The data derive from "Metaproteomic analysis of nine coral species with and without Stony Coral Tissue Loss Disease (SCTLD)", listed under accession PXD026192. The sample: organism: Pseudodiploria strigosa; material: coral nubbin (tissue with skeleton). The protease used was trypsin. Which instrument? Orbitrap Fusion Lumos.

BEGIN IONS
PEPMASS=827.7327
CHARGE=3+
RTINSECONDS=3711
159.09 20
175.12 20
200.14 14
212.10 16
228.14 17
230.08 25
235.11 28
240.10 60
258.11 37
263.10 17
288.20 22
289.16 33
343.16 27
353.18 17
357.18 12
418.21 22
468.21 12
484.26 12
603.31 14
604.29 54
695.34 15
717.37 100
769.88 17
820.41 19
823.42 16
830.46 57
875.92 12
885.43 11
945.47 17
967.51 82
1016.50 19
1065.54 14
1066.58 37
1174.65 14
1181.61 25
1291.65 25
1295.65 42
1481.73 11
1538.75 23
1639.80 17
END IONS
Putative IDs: no peptide assigned
Measured neutral mass: 2480.176 Da